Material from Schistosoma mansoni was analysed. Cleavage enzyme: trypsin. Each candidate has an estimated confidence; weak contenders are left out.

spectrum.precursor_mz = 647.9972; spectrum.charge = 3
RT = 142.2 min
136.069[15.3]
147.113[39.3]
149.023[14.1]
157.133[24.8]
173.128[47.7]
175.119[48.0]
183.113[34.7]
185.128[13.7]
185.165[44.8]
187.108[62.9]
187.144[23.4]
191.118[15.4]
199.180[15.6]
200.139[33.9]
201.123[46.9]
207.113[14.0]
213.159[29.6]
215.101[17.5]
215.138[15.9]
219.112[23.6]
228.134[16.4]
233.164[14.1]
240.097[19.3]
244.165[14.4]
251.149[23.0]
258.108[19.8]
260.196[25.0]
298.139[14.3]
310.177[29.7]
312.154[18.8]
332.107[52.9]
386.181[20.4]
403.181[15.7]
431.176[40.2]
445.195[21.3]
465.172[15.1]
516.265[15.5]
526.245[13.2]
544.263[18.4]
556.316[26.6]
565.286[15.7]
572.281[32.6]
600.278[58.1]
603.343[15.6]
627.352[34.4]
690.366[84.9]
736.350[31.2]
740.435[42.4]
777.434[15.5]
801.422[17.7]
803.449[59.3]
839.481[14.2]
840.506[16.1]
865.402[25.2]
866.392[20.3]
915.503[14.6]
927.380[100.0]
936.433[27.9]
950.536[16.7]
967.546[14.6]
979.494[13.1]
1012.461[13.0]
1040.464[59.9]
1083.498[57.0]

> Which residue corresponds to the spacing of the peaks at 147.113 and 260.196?
They sit 113.083 apart, and that matches leucine or isoleucine (L/I) (residue mass 113.084).

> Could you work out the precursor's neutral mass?
1940.970 Da; that is (m/z − 1.00728) times 3.

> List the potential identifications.
DVTFHPDDIVISEDVIK (confidence 99%)

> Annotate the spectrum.
147.113,y1
260.196,y2
690.366,y6
803.449,y7
215.101,b2
600.278,b5
927.380,b8
1040.464,b9
298.139,b3-H2O
187.108,a2
572.281,a5
332.107,internal SED
386.181,internal TFH
431.176,internal SEDV
445.195,internal ISED
465.172,internal HPDD

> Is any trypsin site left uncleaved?
No missed cleavages.

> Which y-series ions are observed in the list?
y1, y2, y6 and y7.

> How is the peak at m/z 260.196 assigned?
The peak at m/z 260.196 is assigned to y2, which represents the last 2 residues (IK), charge 1+.